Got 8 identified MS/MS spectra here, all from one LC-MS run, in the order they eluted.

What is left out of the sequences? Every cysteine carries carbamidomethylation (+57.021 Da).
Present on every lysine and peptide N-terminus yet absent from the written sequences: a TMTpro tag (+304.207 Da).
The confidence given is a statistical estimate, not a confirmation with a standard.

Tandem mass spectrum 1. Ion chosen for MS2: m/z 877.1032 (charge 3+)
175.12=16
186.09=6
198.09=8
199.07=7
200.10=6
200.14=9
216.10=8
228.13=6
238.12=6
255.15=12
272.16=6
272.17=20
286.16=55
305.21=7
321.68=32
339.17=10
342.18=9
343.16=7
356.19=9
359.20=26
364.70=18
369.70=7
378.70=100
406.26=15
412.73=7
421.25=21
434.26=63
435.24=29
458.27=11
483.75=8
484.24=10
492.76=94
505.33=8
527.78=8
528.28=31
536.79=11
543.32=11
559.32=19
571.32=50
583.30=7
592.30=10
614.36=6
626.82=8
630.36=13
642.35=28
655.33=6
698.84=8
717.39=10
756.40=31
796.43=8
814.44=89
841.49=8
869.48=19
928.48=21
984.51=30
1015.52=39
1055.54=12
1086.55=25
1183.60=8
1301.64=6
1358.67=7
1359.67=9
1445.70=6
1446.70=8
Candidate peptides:
* EHANIDAQSGSQASNPSATVSPR as its M+1 isotope (90%)
What each peak is:
175.12=16 = y1
186.09=6 = int AN
198.09=8 = int QS-H2O
199.07=7 = unassigned
200.10=6 = int AQ
200.14=9 = int NI-CO
216.10=8 = int QS
228.13=6 = int NI
238.12=6 = unassigned
255.15=12 = y2-NH3
272.16=6 = unassigned
272.17=20 = y2
286.16=55 = b2++
305.21=7 = intact tag
321.68=32 = b3++
339.17=10 = unassigned
342.18=9 = y3-NH3
343.16=7 = int NID
356.19=9 = unassigned
359.20=26 = y3
364.70=18 = unassigned
369.70=7 = b4-H2O++
378.70=100 = b4++
406.26=15 = a1
412.73=7 = unassigned
421.25=21 = unassigned
434.26=63 = b1
435.24=29 = b5++
458.27=11 = y4
483.75=8 = b6-H2O++
484.24=10 = b6-NH3++
492.76=94 = b6++
505.33=8 = unassigned
527.78=8 = unassigned
528.28=31 = b7++
536.79=11 = unassigned
543.32=11 = a2
559.32=19 = y5
571.32=50 = b2
583.30=7 = b8-H2O++
592.30=10 = b8++
614.36=6 = a3
626.82=8 = b9-H2O++
630.36=13 = y6
642.35=28 = b3
655.33=6 = b10-H2O++
698.84=8 = b11-H2O++
717.39=10 = y7
756.40=31 = b4
796.43=8 = y8-H2O
814.44=89 = y8
841.49=8 = a5
869.48=19 = b5
928.48=21 = y9
984.51=30 = b6
1015.52=39 = y10
1055.54=12 = b7
1086.55=25 = y11
1183.60=8 = b8
1301.64=6 = y13
1358.67=7 = y14
1359.67=9 = y14 13C
1445.70=6 = y15
1446.70=8 = y15 13C

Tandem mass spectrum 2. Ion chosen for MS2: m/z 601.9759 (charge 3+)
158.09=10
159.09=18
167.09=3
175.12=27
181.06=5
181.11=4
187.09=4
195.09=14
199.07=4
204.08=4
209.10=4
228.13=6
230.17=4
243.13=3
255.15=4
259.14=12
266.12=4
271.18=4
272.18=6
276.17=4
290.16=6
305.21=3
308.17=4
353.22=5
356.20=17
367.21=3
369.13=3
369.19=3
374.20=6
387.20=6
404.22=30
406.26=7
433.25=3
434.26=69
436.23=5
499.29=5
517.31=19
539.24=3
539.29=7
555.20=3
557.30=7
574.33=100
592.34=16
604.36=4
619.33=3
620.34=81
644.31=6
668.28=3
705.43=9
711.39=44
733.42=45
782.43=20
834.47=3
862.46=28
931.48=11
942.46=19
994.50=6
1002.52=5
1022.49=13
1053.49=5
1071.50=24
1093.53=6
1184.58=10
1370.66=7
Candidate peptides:
* EWIECAHGIGATR (99%)
Error: +0.0 ppm
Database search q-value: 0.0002
What each peak is:
158.09=10 = y1-NH3
159.09=18 = imm(W)
167.09=3 = int HG-CO
175.12=27 = y1
181.06=5 = unassigned
181.11=4 = int AH-CO
187.09=4 = unassigned
195.09=14 = int HG
199.07=4 = unassigned
204.08=4 = unassigned
209.10=4 = int AH
228.13=6 = int GIG
230.17=4 = unassigned
243.13=3 = int IE
255.15=4 = unassigned
259.14=12 = y2-NH3
266.12=4 = int AHG
271.18=4 = unassigned
272.18=6 = unassigned
276.17=4 = y2
290.16=6 = unassigned
305.21=3 = intact tag
308.17=4 = int HGI
353.22=5 = unassigned
356.20=17 = y7++
367.21=3 = unassigned
369.13=3 = int CAH
369.19=3 = unassigned
374.20=6 = unassigned
387.20=6 = y4-NH3
404.22=30 = y4
406.26=7 = a1
433.25=3 = unassigned
434.26=69 = b1
436.23=5 = unassigned
499.29=5 = y5-H2O
517.31=19 = y5
539.24=3 = unassigned
539.29=7 = unassigned
555.20=3 = unassigned
557.30=7 = y6-NH3
574.33=100 = y6
592.34=16 = a2
604.36=4 = unassigned
619.33=3 = unassigned
620.34=81 = b2
644.31=6 = b8++
668.28=3 = unassigned
705.43=9 = a3
711.39=44 = y7
733.42=45 = b3
782.43=20 = y8
834.47=3 = a4
862.46=28 = b4
931.48=11 = unassigned
942.46=19 = y9
994.50=6 = a5
1002.52=5 = unassigned
1022.49=13 = b5
1053.49=5 = y10-H2O
1071.50=24 = y10
1093.53=6 = b6
1184.58=10 = y11
1370.66=7 = y12

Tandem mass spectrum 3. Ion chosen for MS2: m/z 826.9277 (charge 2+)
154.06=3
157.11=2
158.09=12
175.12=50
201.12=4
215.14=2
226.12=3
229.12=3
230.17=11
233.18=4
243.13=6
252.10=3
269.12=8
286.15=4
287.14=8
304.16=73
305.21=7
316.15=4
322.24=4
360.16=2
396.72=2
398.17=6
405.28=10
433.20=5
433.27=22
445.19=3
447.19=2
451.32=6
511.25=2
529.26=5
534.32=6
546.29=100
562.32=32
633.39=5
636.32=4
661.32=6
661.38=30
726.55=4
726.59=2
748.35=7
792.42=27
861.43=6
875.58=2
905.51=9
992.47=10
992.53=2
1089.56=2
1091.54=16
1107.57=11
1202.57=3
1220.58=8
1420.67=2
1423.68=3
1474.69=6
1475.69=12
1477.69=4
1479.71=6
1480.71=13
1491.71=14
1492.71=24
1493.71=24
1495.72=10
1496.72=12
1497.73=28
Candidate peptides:
* QEVMISDLEER (99%)
Error: -0.2 ppm
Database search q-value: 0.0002
Taxon: Rattus norvegicus
What each peak is:
154.06=3 = unassigned
157.11=2 = y1-H2O
158.09=12 = y1-NH3
175.12=50 = y1
201.12=4 = int IS
215.14=2 = int LE-CO
226.12=3 = unassigned
229.12=3 = int EV
230.17=11 = unassigned
233.18=4 = unassigned
243.13=6 = int LE
252.10=3 = unassigned
269.12=8 = unassigned
286.15=4 = y2-H2O
287.14=8 = y2-NH3
304.16=73 = y2
305.21=7 = intact tag
316.15=4 = int ISD
322.24=4 = unassigned
360.16=2 = int EVM
396.72=2 = unassigned
398.17=6 = unassigned
405.28=10 = a1
433.20=5 = y3
433.27=22 = b1
445.19=3 = int SDLE
447.19=2 = int MISD
451.32=6 = unassigned
511.25=2 = unassigned
529.26=5 = y4-NH3
534.32=6 = a2
546.29=100 = y4
562.32=32 = b2
633.39=5 = a3
636.32=4 = unassigned
661.32=6 = y5
661.38=30 = b3
726.55=4 = unassigned
726.59=2 = unassigned
748.35=7 = y6
792.42=27 = b4
861.43=6 = y7
875.58=2 = unassigned
905.51=9 = b5
992.47=10 = y8
992.53=2 = b6
1089.56=2 = b7-H2O
1091.54=16 = y9
1107.57=11 = b7
1202.57=3 = y10-H2O
1220.58=8 = y10
1420.67=2 = unassigned
1423.68=3 = unassigned
1474.69=6 = unassigned
1475.69=12 = unassigned
1477.69=4 = unassigned
1479.71=6 = unassigned
1480.71=13 = unassigned
1491.71=14 = unassigned
1492.71=24 = unassigned
1493.71=24 = unassigned
1495.72=10 = unassigned
1496.72=12 = unassigned
1497.73=28 = unassigned

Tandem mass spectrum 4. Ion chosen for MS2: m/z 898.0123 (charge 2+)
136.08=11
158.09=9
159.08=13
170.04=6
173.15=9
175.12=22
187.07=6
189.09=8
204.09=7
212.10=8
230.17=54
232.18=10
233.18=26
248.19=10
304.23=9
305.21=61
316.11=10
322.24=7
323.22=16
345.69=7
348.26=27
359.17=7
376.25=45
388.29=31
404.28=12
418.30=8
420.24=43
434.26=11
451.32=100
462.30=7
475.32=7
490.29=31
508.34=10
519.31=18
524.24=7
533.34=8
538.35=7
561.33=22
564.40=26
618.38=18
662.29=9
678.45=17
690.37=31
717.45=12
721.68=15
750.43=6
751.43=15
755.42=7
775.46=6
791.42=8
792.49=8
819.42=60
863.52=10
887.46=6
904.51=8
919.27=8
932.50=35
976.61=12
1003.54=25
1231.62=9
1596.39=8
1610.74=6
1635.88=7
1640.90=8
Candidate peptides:
* ANAEELANNLK (99%)
Error: -1.8 ppm
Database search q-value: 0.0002
Taxon: Rattus norvegicus
What each peak is:
136.08=11 = unassigned
158.09=9 = unassigned
159.08=13 = unassigned
170.04=6 = unassigned
173.15=9 = unassigned
175.12=22 = unassigned
187.07=6 = unassigned
189.09=8 = unassigned
204.09=7 = unassigned
212.10=8 = unassigned
230.17=54 = unassigned
232.18=10 = unassigned
233.18=26 = unassigned
248.19=10 = unassigned
304.23=9 = unassigned
305.21=61 = intact tag
316.11=10 = unassigned
322.24=7 = unassigned
323.22=16 = unassigned
345.69=7 = unassigned
348.26=27 = a1
359.17=7 = unassigned
376.25=45 = b1
388.29=31 = unassigned
404.28=12 = unassigned
418.30=8 = unassigned
420.24=43 = unassigned
434.26=11 = unassigned
451.32=100 = y1
462.30=7 = a2
475.32=7 = unassigned
490.29=31 = b2
508.34=10 = unassigned
519.31=18 = unassigned
524.24=7 = unassigned
533.34=8 = a3
538.35=7 = unassigned
561.33=22 = b3
564.40=26 = y2
618.38=18 = unassigned
662.29=9 = unassigned
678.45=17 = y3
690.37=31 = b4
717.45=12 = unassigned
721.68=15 = unassigned
750.43=6 = unassigned
751.43=15 = unassigned
755.42=7 = unassigned
775.46=6 = y4-NH3
791.42=8 = a5
792.49=8 = y4
819.42=60 = b5
863.52=10 = y5
887.46=6 = unassigned
904.51=8 = a6
919.27=8 = unassigned
932.50=35 = b6
976.61=12 = y6
1003.54=25 = b7
1231.62=9 = b9
1596.39=8 = unassigned
1610.74=6 = unassigned
1635.88=7 = unassigned
1640.90=8 = unassigned

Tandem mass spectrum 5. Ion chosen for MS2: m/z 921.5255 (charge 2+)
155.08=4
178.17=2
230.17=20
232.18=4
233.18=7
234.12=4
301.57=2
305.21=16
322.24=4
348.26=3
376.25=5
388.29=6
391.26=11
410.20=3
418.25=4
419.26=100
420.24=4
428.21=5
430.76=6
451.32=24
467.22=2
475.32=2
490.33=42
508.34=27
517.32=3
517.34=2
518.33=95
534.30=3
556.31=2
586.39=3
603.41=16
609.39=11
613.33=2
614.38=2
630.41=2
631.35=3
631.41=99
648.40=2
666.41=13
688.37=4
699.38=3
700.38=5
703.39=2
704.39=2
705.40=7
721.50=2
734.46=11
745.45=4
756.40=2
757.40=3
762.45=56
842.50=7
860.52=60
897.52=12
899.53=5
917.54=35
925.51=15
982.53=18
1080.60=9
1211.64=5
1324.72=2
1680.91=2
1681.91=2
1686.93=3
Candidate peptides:
* NVLMYGPPGTGK (99%)
Error: -0.1 ppm
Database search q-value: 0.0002
Taxon: Rattus norvegicus
What each peak is:
155.08=4 = int GP
178.17=2 = unassigned
230.17=20 = unassigned
232.18=4 = unassigned
233.18=7 = unassigned
234.12=4 = unassigned
301.57=2 = unassigned
305.21=16 = intact tag
322.24=4 = unassigned
348.26=3 = unassigned
376.25=5 = unassigned
388.29=6 = unassigned
391.26=11 = a1
410.20=3 = int PPGTG
418.25=4 = unassigned
419.26=100 = b1
420.24=4 = unassigned
428.21=5 = unassigned
430.76=6 = y6++
451.32=24 = y1
467.22=2 = unassigned
475.32=2 = unassigned
490.33=42 = a2
508.34=27 = y2
517.32=3 = unassigned
517.34=2 = unassigned
518.33=95 = b2
534.30=3 = unassigned
556.31=2 = unassigned
586.39=3 = unassigned
603.41=16 = a3
609.39=11 = y3
613.33=2 = unassigned
614.38=2 = b3-NH3
630.41=2 = unassigned
631.35=3 = unassigned
631.41=99 = b3
648.40=2 = y4-H2O
666.41=13 = y4
688.37=4 = unassigned
699.38=3 = unassigned
700.38=5 = unassigned
703.39=2 = y11-H2O++
704.39=2 = unassigned
705.40=7 = unassigned
721.50=2 = unassigned
734.46=11 = a4
745.45=4 = y5-H2O
756.40=2 = unassigned
757.40=3 = unassigned
762.45=56 = b4
842.50=7 = y6-H2O
860.52=60 = y6
897.52=12 = a5
899.53=5 = y7-H2O
917.54=35 = y7
925.51=15 = b5
982.53=18 = b6
1080.60=9 = y8
1211.64=5 = y9
1324.72=2 = y10
1680.91=2 = unassigned
1681.91=2 = unassigned
1686.93=3 = unassigned

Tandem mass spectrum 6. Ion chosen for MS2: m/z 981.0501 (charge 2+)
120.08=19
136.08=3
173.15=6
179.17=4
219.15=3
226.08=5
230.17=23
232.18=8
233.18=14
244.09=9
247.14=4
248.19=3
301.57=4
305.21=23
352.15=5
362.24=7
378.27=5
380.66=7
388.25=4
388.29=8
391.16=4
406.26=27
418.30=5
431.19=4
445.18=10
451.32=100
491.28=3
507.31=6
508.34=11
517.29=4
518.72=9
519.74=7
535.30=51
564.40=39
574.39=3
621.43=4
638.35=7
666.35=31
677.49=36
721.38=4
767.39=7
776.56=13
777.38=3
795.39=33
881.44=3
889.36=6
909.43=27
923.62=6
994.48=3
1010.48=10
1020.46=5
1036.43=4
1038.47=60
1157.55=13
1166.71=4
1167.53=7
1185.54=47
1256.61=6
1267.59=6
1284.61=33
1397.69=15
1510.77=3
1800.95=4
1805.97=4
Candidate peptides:
* TEMENEFVLIK (99%)
Error: +1.0 ppm
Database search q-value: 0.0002
Taxon: Rattus norvegicus
What each peak is:
120.08=19 = imm(F)
136.08=3 = unassigned
173.15=6 = unassigned
179.17=4 = unassigned
219.15=3 = int FV-CO
226.08=5 = int EN-H2O
230.17=23 = unassigned
232.18=8 = unassigned
233.18=14 = unassigned
244.09=9 = int EN
247.14=4 = int FV
248.19=3 = unassigned
301.57=4 = unassigned
305.21=23 = intact tag
352.15=5 = unassigned
362.24=7 = unassigned
378.27=5 = a1
380.66=7 = unassigned
388.25=4 = unassigned
388.29=8 = unassigned
391.16=4 = int NEF
406.26=27 = b1
418.30=5 = unassigned
431.19=4 = unassigned
445.18=10 = unassigned
451.32=100 = y1
491.28=3 = unassigned
507.31=6 = a2
508.34=11 = unassigned
517.29=4 = b2-H2O
518.72=9 = unassigned
519.74=7 = unassigned
535.30=51 = b2
564.40=39 = y2
574.39=3 = unassigned
621.43=4 = unassigned
638.35=7 = a3
666.35=31 = b3
677.49=36 = y3
721.38=4 = unassigned
767.39=7 = a4
776.56=13 = y4
777.38=3 = b4-H2O
795.39=33 = b4
881.44=3 = a5
889.36=6 = unassigned
909.43=27 = b5
923.62=6 = y5
994.48=3 = unassigned
1010.48=10 = a6
1020.46=5 = b6-H2O
1036.43=4 = unassigned
1038.47=60 = b6
1157.55=13 = a7
1166.71=4 = y7
1167.53=7 = b7-H2O
1185.54=47 = b7
1256.61=6 = a8
1267.59=6 = b8-NH3
1284.61=33 = b8
1397.69=15 = b9
1510.77=3 = b10
1800.95=4 = unassigned
1805.97=4 = unassigned

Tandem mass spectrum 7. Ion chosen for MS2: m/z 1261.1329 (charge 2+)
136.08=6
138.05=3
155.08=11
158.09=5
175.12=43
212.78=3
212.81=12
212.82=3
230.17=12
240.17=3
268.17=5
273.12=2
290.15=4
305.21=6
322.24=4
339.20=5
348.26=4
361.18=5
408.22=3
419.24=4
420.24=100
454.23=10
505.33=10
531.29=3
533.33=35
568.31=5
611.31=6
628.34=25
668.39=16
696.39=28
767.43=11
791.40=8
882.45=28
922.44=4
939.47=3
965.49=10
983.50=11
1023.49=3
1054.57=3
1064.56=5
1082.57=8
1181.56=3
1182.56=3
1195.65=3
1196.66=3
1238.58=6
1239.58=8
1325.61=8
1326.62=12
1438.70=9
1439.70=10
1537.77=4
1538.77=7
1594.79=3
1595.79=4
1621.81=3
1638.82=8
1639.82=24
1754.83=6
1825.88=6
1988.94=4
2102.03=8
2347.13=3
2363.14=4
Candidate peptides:
* DLYANTVLSGGSTM(+15.99)YPGIADR (98%)
Error: +0.9 ppm
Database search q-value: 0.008
Taxon: Rattus norvegicus
What each peak is:
136.08=6 = imm(Y)
138.05=3 = unassigned
155.08=11 = int PG
158.09=5 = y1-NH3
175.12=43 = y1
212.78=3 = unassigned
212.81=12 = unassigned
212.82=3 = unassigned
230.17=12 = unassigned
240.17=3 = unassigned
268.17=5 = int PGI
273.12=2 = y2-NH3
290.15=4 = y2
305.21=6 = intact tag
322.24=4 = unassigned
339.20=5 = int PGIA
348.26=4 = unassigned
361.18=5 = y3
408.22=3 = unassigned
419.24=4 = unassigned
420.24=100 = b1
454.23=10 = int PGIAD
505.33=10 = a2
531.29=3 = y5
533.33=35 = b2
568.31=5 = unassigned
611.31=6 = y6-NH3
628.34=25 = y6
668.39=16 = a3
696.39=28 = b3
767.43=11 = b4
791.40=8 = y7
882.45=28 = unassigned
922.44=4 = unassigned
939.47=3 = unassigned
965.49=10 = b6-NH3
983.50=11 = unassigned
1023.49=3 = unassigned
1054.57=3 = unassigned
1064.56=5 = b7-NH3
1082.57=8 = unassigned
1181.56=3 = unassigned
1182.56=3 = unassigned
1195.65=3 = unassigned
1196.66=3 = unassigned
1238.58=6 = unassigned
1239.58=8 = unassigned
1325.61=8 = unassigned
1326.62=12 = unassigned
1438.70=9 = unassigned
1439.70=10 = unassigned
1537.77=4 = unassigned
1538.77=7 = unassigned
1594.79=3 = unassigned
1595.79=4 = unassigned
1621.81=3 = unassigned
1638.82=8 = unassigned
1639.82=24 = unassigned
1754.83=6 = y17
1825.88=6 = y18
1988.94=4 = y19
2102.03=8 = y20
2347.13=3 = b20
2363.14=4 = unassigned

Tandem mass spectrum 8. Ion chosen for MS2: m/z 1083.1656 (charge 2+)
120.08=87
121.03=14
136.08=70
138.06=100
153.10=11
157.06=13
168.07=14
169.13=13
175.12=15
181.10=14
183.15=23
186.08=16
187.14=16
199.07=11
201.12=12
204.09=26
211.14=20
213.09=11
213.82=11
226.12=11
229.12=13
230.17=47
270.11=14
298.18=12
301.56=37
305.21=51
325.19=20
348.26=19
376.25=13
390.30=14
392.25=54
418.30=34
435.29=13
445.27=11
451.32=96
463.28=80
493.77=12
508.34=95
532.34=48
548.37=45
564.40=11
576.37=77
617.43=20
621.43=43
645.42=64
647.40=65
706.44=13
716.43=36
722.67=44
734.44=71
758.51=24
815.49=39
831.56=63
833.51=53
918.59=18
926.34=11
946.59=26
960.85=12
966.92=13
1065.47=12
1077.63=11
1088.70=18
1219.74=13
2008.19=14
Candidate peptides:
* SALASVIMGLSPILGK (99%)
Error: +0.7 ppm
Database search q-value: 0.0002
Taxon: Rattus norvegicus
What each peak is:
120.08=87 = unassigned
121.03=14 = unassigned
136.08=70 = unassigned
138.06=100 = unassigned
153.10=11 = unassigned
157.06=13 = unassigned
168.07=14 = unassigned
169.13=13 = unassigned
175.12=15 = unassigned
181.10=14 = unassigned
183.15=23 = int PI-CO
186.08=16 = unassigned
187.14=16 = unassigned
199.07=11 = unassigned
201.12=12 = int LS
204.09=26 = unassigned
211.14=20 = int PI
213.09=11 = unassigned
213.82=11 = unassigned
226.12=11 = unassigned
229.12=13 = unassigned
230.17=47 = unassigned
270.11=14 = unassigned
298.18=12 = int LSP
301.56=37 = unassigned
305.21=51 = intact tag
325.19=20 = unassigned
348.26=19 = unassigned
376.25=13 = unassigned
390.30=14 = unassigned
392.25=54 = b1
418.30=34 = unassigned
435.29=13 = a2
445.27=11 = b2-H2O
451.32=96 = y1
463.28=80 = b2
493.77=12 = unassigned
508.34=95 = y2
532.34=48 = unassigned
548.37=45 = a3
564.40=11 = unassigned
576.37=77 = b3
617.43=20 = unassigned
621.43=43 = y3
645.42=64 = unassigned
647.40=65 = b4
706.44=13 = a5
716.43=36 = b5-H2O
722.67=44 = unassigned
734.44=71 = b5
758.51=24 = unassigned
815.49=39 = b6-H2O
831.56=63 = y5
833.51=53 = b6
918.59=18 = y6
926.34=11 = unassigned
946.59=26 = b7
960.85=12 = unassigned
966.92=13 = unassigned
1065.47=12 = unassigned
1077.63=11 = b8
1088.70=18 = y8
1219.74=13 = y9
2008.19=14 = unassigned

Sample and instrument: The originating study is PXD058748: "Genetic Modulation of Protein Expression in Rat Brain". Origin (species): Rattus norvegicus. Digestion of the proteins employed trypsin. Data were collected with HCD fragmentation on Orbitrap Fusion.